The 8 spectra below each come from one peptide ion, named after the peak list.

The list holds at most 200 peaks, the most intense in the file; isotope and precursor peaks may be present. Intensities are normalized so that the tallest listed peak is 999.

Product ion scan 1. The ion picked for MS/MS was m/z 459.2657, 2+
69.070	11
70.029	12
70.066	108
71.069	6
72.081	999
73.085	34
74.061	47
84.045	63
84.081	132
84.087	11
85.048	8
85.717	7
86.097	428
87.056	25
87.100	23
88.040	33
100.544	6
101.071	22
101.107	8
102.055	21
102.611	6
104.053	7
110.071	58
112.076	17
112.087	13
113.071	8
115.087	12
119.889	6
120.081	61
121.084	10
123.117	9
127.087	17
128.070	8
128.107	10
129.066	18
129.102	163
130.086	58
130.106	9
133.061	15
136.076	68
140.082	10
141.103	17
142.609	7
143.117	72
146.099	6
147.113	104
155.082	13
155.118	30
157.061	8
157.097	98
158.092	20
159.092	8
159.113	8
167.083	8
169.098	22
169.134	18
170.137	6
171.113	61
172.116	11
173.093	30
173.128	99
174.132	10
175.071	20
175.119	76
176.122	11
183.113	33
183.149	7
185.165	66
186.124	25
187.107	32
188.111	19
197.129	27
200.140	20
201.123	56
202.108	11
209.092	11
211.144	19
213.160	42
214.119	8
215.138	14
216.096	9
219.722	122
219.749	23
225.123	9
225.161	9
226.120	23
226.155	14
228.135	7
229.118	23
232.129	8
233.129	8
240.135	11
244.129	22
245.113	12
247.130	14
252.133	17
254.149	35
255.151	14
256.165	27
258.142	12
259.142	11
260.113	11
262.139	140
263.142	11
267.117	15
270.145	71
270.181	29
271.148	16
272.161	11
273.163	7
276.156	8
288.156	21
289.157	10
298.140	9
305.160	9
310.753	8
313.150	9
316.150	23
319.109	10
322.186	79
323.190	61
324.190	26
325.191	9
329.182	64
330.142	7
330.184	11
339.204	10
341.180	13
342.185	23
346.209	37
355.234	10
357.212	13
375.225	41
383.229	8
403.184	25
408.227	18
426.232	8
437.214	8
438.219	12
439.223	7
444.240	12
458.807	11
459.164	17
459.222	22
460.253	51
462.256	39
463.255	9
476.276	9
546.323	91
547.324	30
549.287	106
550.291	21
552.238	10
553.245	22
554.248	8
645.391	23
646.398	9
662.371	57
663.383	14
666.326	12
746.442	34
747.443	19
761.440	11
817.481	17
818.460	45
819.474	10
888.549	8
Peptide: VGVISSIDK [90%]
Formula: C40H72N10O14 | Cleavages seen: 8 of 8 | From protein: 40S ribosomal protein S4 (PF3D7_1105400, Q8IIU8) | Precursor neutral mass: 916.517 Da | Stretches of unproven order: none
Ion assignments:
72.081  immonium V
73.085  immonium V iso1
84.081  immonium K-NH3
86.097  immonium L/I
87.100  immonium L/I iso1
88.040  immonium D
101.107  immonium K
129.102  a2
130.086  y1-NH3
130.106  a2 iso1
147.113  y1
157.061  int. SS-H2O
157.097  b2
173.128  int. IS-CO
174.132  int. IS-CO iso1
175.071  int. SS
183.113  int. IS-H2O
185.165  int. VI-CO
201.123  int. IS
213.160  int. VI
229.118  int. ID
244.129  y2-H2O
245.113  y2-NH3
256.165  b3
262.139  y2
263.142  y2 iso1
270.145  int. ISS-H2O
270.181  int. GVI
271.148  int. ISS-H2O iso1
288.156  int. ISS
289.157  int. ISS iso1
298.140  int. SID-H2O
316.150  int. SID
357.212  y3-H2O
375.225  y3
403.184  int. SSID
444.240  y4-H2O
462.256  y4
463.255  y4 iso1
549.287  y5
550.291  y5 iso1
662.371  y6
761.440  y7
818.460  y8

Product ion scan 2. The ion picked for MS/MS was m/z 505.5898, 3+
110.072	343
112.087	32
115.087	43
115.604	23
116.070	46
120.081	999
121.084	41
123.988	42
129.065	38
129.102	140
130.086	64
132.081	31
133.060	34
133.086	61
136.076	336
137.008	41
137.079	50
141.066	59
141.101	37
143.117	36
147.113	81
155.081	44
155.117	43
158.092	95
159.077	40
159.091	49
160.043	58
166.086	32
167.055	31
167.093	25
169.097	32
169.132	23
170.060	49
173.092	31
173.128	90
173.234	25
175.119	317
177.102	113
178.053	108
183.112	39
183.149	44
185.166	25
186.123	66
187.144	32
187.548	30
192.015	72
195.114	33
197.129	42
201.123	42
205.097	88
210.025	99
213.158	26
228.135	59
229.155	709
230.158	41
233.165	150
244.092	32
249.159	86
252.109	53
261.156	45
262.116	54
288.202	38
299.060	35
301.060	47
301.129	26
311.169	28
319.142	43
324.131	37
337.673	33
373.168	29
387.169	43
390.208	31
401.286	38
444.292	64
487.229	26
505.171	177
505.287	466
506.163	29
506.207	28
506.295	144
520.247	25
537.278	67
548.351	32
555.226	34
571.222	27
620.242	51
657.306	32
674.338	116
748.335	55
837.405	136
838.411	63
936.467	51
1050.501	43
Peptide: IFGFNVYHNFTR [99%]
Formula: C73H99N19O17 | Cleavages seen: 7 of 11 | From protein: Casein kinase II subunit beta (PF3D7_1103700, Q8IIW5) | Precursor neutral mass: 1513.748 Da | Stretches of unproven order: I1-F2, G3-F4, N9-T11
Ion assignments:
110.072  immonium H
112.087  immonium R-NH3
120.081  immonium F
121.084  immonium F iso1
136.076  immonium Y
137.079  immonium Y iso1
158.092  y1-NH3
175.119  y1
177.102  int. FG-CO
205.097  int. FG
233.165  a2
252.109  int. HN
261.156  b2
262.116  int. FN
301.129  int. YH
319.142  int. GFN
337.673  y5++
520.247  y4-NH3
537.278  y4
657.306  y5-NH3
674.338  y5
837.405  y6
838.411  y6 iso1
936.467  y7
1050.501  y8

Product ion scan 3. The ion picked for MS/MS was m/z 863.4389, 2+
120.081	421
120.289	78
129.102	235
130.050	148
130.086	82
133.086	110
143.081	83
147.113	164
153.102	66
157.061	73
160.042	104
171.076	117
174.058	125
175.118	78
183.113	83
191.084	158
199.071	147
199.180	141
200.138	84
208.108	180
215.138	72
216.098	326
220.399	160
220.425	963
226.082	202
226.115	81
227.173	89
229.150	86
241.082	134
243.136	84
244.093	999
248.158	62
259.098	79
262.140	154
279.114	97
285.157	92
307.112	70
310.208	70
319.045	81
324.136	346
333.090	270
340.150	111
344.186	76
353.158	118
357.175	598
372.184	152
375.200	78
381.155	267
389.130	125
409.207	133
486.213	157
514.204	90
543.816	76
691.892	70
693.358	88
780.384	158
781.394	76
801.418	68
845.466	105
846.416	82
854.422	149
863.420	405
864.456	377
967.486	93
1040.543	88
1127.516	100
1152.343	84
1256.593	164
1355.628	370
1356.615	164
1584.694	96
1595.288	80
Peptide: NELITDFLSGNIFDK [99%]
Formula: C78H120N18O26 | Cleavages seen: 9 of 14 | From protein: Phosphatidylinositol transfer protein, putative (PF3D7_1351000, Q8IDI9) | Precursor neutral mass: 1724.863 Da | Stretches of unproven order: N1-E2, T5-D6, F7-L8, G10-I12
Ion assignments:
120.081  immonium F
129.102  y1-H2O
130.086  y1-NH3
147.113  y1
216.098  a2
226.082  b2-H2O
244.093  b2
262.140  y2
285.157  int. GNI
340.150  b3-NH3
357.175  b3
372.184  int. LSGN
375.200  int. NIF
409.207  y3
693.358  y6
780.384  y7
781.394  y7 iso1
854.422  precursor-H2O++
1040.543  y9
1256.593  y11

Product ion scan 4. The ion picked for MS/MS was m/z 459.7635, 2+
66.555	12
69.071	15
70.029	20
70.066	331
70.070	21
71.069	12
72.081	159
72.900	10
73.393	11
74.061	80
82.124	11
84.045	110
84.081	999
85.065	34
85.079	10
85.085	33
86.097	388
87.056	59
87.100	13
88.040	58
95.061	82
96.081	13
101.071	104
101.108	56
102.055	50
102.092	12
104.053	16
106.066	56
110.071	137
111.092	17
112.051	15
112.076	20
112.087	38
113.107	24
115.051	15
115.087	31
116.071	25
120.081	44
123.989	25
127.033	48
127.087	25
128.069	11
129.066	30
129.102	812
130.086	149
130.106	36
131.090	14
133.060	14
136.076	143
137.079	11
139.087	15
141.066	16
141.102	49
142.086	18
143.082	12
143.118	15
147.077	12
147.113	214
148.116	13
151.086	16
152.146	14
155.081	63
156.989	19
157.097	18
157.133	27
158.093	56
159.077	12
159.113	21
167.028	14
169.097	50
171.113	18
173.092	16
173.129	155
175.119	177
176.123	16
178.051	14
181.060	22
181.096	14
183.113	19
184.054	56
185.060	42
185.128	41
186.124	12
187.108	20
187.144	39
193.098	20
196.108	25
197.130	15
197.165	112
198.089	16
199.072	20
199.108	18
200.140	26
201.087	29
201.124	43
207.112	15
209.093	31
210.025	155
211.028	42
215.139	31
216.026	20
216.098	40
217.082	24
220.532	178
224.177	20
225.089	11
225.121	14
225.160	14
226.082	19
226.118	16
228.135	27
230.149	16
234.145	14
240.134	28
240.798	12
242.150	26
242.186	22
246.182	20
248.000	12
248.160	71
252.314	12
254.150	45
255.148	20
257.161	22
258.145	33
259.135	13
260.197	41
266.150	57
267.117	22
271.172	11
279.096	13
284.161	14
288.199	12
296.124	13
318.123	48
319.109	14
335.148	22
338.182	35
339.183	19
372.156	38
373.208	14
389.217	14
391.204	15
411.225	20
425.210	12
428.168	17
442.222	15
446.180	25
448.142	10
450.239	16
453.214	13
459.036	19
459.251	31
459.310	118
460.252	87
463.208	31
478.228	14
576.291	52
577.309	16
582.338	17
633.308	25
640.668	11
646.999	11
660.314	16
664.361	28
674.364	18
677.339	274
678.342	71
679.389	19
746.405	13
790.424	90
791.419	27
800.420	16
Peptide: KITLQC(cam)R [99%]
Formula: C38H71N13O11S | Cleavages seen: 6 of 6 | From protein: DNA helicase (PF3D7_1211700, Q8I5T4) | Precursor neutral mass: 917.512 Da | Stretches of unproven order: none
Ion assignments:
74.061  immonium T
84.045  immonium Q-NH3
84.081  immonium K-NH3
85.085  immonium K-NH3 iso1
86.097  immonium L/I
87.100  immonium L/I iso1
101.071  immonium Q
101.108  a1
112.087  immonium R-NH3
158.093  y1-NH3
175.119  y1
176.123  y1 iso1
224.177  b2-H2O
225.160  b2-NH3
242.186  b2
318.123  y2-NH3
335.148  y2
446.180  y3-NH3
463.208  y3
576.291  y4
660.314  y5-NH3
677.339  y5
678.342  y5 iso1
790.424  y6

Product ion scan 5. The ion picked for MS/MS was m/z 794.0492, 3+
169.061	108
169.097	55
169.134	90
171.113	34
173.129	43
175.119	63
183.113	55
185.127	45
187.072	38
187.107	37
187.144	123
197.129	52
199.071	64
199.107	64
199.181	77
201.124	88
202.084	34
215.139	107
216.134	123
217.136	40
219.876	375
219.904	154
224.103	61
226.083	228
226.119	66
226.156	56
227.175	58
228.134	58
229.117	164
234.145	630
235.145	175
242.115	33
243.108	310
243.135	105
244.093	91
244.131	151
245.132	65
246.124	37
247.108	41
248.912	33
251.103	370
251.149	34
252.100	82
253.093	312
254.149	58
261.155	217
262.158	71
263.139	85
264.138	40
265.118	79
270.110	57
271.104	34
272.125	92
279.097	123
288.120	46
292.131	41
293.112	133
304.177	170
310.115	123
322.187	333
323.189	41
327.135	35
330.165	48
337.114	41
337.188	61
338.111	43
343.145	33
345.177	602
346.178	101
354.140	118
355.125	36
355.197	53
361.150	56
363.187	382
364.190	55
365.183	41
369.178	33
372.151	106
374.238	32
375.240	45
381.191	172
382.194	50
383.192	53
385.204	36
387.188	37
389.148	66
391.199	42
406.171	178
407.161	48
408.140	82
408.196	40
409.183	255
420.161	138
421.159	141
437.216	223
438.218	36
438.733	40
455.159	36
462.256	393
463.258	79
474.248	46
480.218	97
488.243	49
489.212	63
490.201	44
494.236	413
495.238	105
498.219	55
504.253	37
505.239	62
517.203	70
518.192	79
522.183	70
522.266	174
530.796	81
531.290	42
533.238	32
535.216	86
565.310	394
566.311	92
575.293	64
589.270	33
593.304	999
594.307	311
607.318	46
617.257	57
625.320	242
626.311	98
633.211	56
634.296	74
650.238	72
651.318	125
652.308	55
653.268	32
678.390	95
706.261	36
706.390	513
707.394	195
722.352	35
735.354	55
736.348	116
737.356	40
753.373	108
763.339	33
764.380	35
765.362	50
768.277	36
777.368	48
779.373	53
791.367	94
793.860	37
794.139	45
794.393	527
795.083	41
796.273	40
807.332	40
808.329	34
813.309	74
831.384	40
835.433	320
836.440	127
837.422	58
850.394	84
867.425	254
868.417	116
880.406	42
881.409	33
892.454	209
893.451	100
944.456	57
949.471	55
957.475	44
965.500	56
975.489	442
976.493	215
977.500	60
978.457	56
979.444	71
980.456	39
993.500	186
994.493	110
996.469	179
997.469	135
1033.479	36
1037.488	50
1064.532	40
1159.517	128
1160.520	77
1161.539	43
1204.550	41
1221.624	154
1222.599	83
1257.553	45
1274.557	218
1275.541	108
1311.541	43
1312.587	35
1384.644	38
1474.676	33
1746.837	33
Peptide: AIHDGVIEGTIDYENQYVESK [99%]
Formula: C104H158N26O38 | Cleavages seen: 18 of 20 | From protein: 26S proteasome regulatory subunit RPN3, putative (PF3D7_1338100, A0A5K1K9F3) | Precursor neutral mass: 2379.126 Da | Stretches of unproven order: A1-I2, S20-K21
Ion assignments:
169.061  int. EG-H2O
185.127  b2
187.072  int. EG
187.144  int. TI-CO
197.129  int. TI-H2O
201.124  int. ID-CO
215.139  int. TI
216.134  y2-H2O
217.136  y2-H2O iso1
226.083  int. EN-H2O
229.117  int. ID
234.145  y2
235.145  int. YV-CO
243.108  int. NQ
243.135  int. IE
244.093  int. EN
251.103  int. DY-CO
251.149  int. IH
253.093  int. HD
263.139  int. YV
265.118  int. YE-CO
270.110  int. EGT-H2O
272.125  int. DGV
279.097  int. DY
288.120  int. EGT
292.131  int. QY
293.112  int. YE
304.177  b3-H2O
310.115  int. HDG
322.187  b3
323.189  b3 iso1
330.165  int. TID
345.177  y3-H2O
346.178  y3-H2O iso1
354.140  int. ENQ-H2O
363.187  y3
364.190  y3 iso1
372.151  int. ENQ
387.188  int. GTID
391.199  int. QYV
406.171  int. NQY
408.140  int. DYE
409.183  int. HDGV
437.216  b4
438.218  b4 iso1
462.256  y4
463.258  y4 iso1
488.243  b10-H2O++
494.236  b5
495.238  b5 iso1
505.239  int. NQYV
522.183  int. DYEN
535.216  int. YENQ
565.310  a6
566.311  a6 iso1
575.293  b6-H2O
593.304  b6
594.307  b6 iso1
625.320  y5
678.390  a7
706.390  b7
707.394  b7 iso1
736.348  y6-NH3
737.356  y6-NH3 iso1
753.373  y6
835.433  b8
836.440  b8 iso1
850.394  y7-NH3
867.425  y7
892.454  b9
893.451  b9 iso1
965.500  a10
975.489  b10-H2O
976.493  b10-H2O iso1
977.500  b10-H2O iso2
978.457  y8-H2O
979.444  y8-NH3
980.456  y8-NH3 iso1
993.500  b10
996.469  y8
997.469  y8 iso1
1159.517  y9
1160.520  y9 iso1
1221.624  b12
1274.557  y10

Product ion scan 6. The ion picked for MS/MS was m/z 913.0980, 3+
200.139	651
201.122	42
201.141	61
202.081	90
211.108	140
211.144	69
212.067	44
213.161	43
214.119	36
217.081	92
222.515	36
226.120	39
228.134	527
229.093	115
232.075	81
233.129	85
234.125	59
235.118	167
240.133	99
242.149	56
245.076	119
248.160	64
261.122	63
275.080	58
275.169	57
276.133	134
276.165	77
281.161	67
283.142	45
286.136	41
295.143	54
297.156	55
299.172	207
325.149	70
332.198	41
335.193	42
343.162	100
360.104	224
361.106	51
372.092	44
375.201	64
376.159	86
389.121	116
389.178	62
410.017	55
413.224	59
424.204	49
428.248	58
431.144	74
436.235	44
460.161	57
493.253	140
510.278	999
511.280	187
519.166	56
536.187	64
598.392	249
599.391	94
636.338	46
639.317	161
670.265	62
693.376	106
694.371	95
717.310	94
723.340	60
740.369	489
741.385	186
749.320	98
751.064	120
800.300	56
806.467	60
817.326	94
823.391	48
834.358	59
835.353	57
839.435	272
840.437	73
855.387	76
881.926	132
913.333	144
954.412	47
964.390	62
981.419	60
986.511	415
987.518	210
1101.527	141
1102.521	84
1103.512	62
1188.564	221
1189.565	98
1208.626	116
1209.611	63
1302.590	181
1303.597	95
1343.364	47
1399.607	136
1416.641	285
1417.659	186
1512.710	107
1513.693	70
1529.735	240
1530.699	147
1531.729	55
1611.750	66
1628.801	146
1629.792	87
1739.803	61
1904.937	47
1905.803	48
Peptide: NLAC(cam)NNFFQVLNNSDFVTEPHTR [99%]
Formula: C119H177N35O38S | Cleavages seen: 17 of 22 | From protein: Ubiquitin carboxyl-terminal hydrolase 2, putative (PF3D7_0516700, Q8I3U1) | Precursor neutral mass: 2736.272 Da | Stretches of unproven order: N1-L2, C4-F7, T22-R23
Ion assignments:
200.139  a2
201.122  int. VT
201.141  a2 iso1
202.081  int. NS
211.108  b2-NH3
213.161  int. VL
228.134  b2
229.093  int. NN
232.075  int. AC(cam)
235.118  int. PH
275.080  int. C(cam)N
276.133  int. FQ
276.165  y2
281.161  b3-H2O
295.143  int. FF
299.172  b3
375.201  int. FQV
376.159  int. NNF
389.121  int. C(cam)NN
413.224  y3
460.161  int. AC(cam)NN
493.253  y4-NH3
510.278  y4
511.280  y4 iso1
639.317  y5
670.265  b6-NH3
723.340  y6-NH3
740.369  y6
817.326  b7-NH3
834.358  b7
839.435  y7
840.437  y7 iso1
964.390  b8-NH3
981.419  b8
986.511  y8
987.518  y8 iso1
1101.527  y9
1102.521  y9 iso1
1188.564  y10
1189.565  y10 iso1
1302.590  y11
1303.597  y11 iso1
1399.607  y12-NH3
1416.641  y12
1512.710  y13-NH3
1529.735  y13
1531.729  b13-H2O
1611.750  y14-NH3
1628.801  y14
1629.792  y14 iso1
1739.803  y15-NH3

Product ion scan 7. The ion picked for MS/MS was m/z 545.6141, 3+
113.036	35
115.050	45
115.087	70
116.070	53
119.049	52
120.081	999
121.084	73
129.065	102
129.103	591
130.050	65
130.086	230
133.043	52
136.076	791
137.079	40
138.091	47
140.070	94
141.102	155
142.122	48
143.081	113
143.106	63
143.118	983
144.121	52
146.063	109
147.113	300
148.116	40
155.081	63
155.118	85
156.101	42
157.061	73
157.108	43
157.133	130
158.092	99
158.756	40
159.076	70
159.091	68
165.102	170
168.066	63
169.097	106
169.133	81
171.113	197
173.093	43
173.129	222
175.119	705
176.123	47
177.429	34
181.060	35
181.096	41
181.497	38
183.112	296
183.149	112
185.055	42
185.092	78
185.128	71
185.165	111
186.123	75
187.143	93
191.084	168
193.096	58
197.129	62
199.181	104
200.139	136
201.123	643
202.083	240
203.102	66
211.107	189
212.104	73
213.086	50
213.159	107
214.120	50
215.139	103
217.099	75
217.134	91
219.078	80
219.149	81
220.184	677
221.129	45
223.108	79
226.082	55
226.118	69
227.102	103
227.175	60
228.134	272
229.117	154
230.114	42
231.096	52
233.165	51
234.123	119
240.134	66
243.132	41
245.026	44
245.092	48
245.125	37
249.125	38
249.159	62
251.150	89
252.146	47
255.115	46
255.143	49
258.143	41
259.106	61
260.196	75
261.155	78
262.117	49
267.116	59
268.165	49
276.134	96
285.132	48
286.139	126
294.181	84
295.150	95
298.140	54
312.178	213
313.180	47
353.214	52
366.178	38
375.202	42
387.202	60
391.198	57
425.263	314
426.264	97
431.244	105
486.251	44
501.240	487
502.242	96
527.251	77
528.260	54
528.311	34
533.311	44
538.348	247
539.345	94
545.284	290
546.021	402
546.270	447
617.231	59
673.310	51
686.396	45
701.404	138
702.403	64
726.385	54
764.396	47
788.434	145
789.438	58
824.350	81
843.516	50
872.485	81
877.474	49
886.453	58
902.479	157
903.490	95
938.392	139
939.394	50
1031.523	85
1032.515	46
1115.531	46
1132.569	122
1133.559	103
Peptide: LNFQTENSYILHR [99%]
Formula: C73H111N21O22 | Cleavages seen: 11 of 12 | From protein: DNA-directed RNA polymerase subunit (PF3D7_0509400, Q8I410) | Precursor neutral mass: 1633.820 Da | Stretches of unproven order: L1-N2
Ion assignments:
120.081  immonium F
121.084  immonium F iso1
136.076  immonium Y
137.079  immonium Y iso1
157.108  y1-H2O
158.092  y1-NH3
175.119  y1
176.123  y1 iso1
200.139  a2
211.107  b2-NH3
228.134  b2
295.150  y2-NH3
312.178  y2
313.180  y2 iso1
375.202  b3
425.263  y3
426.264  y3 iso1
538.348  y4
701.404  y5
702.403  y5 iso1
788.434  y6
789.438  y6 iso1
902.479  y7
903.490  y7 iso1
1031.523  y8
1115.531  y9-NH3
1132.569  y9

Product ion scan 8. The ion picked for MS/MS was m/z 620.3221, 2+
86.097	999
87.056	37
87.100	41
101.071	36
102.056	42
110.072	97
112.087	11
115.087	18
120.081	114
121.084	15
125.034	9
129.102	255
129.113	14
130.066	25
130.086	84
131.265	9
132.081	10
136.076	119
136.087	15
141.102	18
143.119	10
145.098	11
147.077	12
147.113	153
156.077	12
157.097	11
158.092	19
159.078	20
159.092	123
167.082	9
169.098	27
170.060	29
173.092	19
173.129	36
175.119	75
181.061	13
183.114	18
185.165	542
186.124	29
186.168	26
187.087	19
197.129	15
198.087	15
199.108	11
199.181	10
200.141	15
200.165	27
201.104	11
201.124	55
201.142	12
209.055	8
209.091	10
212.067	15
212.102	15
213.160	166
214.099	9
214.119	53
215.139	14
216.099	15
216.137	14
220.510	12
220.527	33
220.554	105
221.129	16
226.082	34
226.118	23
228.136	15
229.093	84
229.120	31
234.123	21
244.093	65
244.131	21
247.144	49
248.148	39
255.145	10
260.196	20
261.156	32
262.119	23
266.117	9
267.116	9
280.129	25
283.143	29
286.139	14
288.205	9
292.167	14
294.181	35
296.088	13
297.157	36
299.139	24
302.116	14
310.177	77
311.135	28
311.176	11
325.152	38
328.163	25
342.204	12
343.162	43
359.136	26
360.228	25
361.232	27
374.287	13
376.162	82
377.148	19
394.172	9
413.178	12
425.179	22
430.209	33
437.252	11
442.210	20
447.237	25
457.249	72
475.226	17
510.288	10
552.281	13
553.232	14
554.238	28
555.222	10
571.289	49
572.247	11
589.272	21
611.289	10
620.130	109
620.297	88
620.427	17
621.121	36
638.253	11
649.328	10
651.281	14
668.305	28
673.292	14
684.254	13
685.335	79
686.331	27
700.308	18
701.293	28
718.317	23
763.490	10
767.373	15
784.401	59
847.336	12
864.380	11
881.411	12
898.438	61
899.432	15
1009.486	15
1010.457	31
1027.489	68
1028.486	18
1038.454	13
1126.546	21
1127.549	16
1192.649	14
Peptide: IVENVNNFYK [99%]
Formula: C57H86N14O17 | Cleavages seen: 9 of 9 | From protein: Cullin-1, putative (PF3D7_0811000, Q8IAU5) | Precursor neutral mass: 1238.630 Da | Stretches of unproven order: none
Ion assignments:
86.097  immonium L/I
87.056  immonium N
87.100  immonium L/I iso1
102.056  immonium E
120.081  immonium F
121.084  immonium F iso1
129.102  y1-H2O
130.086  y1-NH3
136.076  immonium Y
147.113  y1
185.165  a2
186.124  int. NV-CO
186.168  a2 iso1
201.124  int. VE-CO
213.160  b2
214.119  int. NV
216.099  int. EN-CO
226.082  int. EN-H2O
229.093  int. NN
229.120  int. VE
234.123  int. NF-CO
244.093  int. EN
262.119  int. NF
292.167  y2-H2O
310.177  y2
328.163  int. NVN
342.204  b3
343.162  y5++
376.162  int. NNF
457.249  y3
571.289  y4
668.305  y5-NH3
685.335  y5
767.373  y6-NH3
784.401  y6
881.411  y7-NH3
898.438  y7
1009.486  y8-H2O
1010.457  y8-NH3
1027.489  y8
1028.486  y8 iso1
1126.546  y9
1127.549  y9 iso1

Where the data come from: The sample originates from Plasmodium falciparum 3D7. Interaction partners of the Plasmodium falciparum RING-box protein Rbx1 were identified by Myc-Trap immunoprecipitation from parasites episomally expressing myc-tagged PfRbx1. Wild type D10 parasites processed the same way served as the control, with three experiments each. Experimental condition: genotype: episomal PfRbx1-myc expression; treatment: Myc-Trap immunoprecipitation; extract: anti-Myc immunoprecipitate eluate. The protease here was trypsin. Tandem mass spectra were obtained on Q Exactive HF by means of HCD fragmentation.